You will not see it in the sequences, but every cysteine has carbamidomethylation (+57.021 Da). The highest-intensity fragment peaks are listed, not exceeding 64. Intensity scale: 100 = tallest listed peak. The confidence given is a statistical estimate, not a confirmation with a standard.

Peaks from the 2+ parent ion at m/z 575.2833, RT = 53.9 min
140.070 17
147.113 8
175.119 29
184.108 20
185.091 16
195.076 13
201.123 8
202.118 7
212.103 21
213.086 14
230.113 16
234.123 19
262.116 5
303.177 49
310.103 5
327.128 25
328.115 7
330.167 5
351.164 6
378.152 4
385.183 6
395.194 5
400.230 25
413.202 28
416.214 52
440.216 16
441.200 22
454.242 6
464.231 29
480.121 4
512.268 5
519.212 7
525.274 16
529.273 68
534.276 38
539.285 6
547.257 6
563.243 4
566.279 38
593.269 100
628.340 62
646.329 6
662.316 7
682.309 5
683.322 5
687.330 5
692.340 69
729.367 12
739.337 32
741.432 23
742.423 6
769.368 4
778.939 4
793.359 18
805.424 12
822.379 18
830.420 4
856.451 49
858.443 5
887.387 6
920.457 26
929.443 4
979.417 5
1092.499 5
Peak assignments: y1 +R = 175.119, y4 +AM(+15.99)A = 464.231, y5 +E = 593.269, y6 +V = 692.340, y7 +L = 805.424, y8 +D = 920.457, b2 +QT = 230.113, y4-CH4SO = 400.230, y5-CH4SO = 529.273, y6-CH4SO = 628.340, y8-CH4SO = 856.451, b2-H2O = 212.103, b2-NH3 = 213.086, b3-H2O = 327.128, b3-NH3 = 328.115, b4-H2O = 440.216, b4-NH3 = 441.200, b5-H2O = 539.285, b8-NH3 = 887.387, a2 = 202.118, precursor-H2O++ = 566.279, internal TDL = 330.167
Likeliest peptide: QTDLVEAM(+15.99)AR
Reliability: 0.99
Monoisotopic mass: 1148.5496 Da
Matched intensity: 56%
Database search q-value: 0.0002
Protein's organism: Bdellovibrio bacteriovorus
Order taken from the database: Q1-T2, A7-A9

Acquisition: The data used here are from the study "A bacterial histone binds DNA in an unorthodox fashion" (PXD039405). Sample details: organism: Bdellovibrio bacteriovorus; material: cells; extract: whole cell extract; method: Q Exactive, HCD, 120 min gradient. The proteins were cleaved with trypsin. Fragmentation | HCD.